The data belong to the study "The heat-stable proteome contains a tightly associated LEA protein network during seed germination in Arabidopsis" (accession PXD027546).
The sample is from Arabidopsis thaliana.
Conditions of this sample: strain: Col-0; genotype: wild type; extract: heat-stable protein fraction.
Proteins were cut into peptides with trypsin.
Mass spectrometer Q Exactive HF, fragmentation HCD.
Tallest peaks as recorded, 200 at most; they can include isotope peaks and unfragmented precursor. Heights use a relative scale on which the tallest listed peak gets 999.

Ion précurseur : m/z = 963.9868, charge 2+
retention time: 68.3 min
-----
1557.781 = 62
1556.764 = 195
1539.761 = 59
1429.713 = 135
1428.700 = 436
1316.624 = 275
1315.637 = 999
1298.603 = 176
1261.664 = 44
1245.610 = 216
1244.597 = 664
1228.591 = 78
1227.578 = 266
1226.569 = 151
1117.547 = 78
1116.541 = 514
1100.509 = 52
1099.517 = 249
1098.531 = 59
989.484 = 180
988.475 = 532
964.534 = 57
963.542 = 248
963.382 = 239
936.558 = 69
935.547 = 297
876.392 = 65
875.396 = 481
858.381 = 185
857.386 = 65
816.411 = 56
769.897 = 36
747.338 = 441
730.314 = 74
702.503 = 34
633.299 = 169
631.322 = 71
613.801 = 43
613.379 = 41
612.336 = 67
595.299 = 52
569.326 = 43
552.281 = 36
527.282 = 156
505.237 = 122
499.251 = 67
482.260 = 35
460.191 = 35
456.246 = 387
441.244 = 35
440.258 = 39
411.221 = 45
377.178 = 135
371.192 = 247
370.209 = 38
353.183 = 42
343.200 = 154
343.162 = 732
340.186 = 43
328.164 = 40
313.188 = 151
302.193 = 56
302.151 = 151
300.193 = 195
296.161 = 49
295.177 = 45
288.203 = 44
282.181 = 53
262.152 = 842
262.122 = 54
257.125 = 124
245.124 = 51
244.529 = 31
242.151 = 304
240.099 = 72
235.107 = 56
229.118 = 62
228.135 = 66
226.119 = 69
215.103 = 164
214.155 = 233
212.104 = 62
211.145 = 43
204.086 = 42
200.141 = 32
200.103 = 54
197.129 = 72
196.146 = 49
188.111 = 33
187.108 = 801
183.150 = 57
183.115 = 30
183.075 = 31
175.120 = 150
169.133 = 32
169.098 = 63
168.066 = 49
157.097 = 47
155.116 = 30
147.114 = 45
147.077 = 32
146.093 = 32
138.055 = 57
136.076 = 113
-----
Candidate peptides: {"[+43.0058]-IDVQLAQQLQNQQDSR": "55%", "other": "45%"}
Precursor neutral mass: 1925.959 Da
Peak assignments:
175.120	y1
262.152	y2
377.178	y3
505.237	y4
633.299	y5
747.338	y6
875.396	y7
988.475	y8
1116.541	y9
1244.597	y10
1315.637	y11
1556.764	y13
157.097	b1
371.192	b3
499.251	b4
612.336	b5
245.124	y2-NH3
730.314	y6-NH3
857.386	y7-H2O
858.381	y7-NH3
1098.531	y9-H2O
1099.517	y9-NH3
1227.578	y10-NH3
613.801	y10-H2O^2
1298.603	y11-NH3
1539.761	y13-NH3
769.897	y13-H2O^2
353.183	b3-H2O
343.200	a3
187.108	DV-CO internal
200.103	AQ internal
200.141	VQ-CO internal
214.155	QL-CO internal
215.103	DV internal
228.135	VQ internal
242.151	QL internal
257.125	QQ internal
313.188	QLA internal
328.164	AQQ internal
343.162	DVQ internal
370.209	QQL internal
441.244	QLAQ internal
456.246	DVQL internal
188.111	DV-CO internal+i
876.392	y7+i
989.484	y8+i
1117.547	y9+i
1228.591	y10-NH3+i
1245.610	y10+i
1557.781	y13+i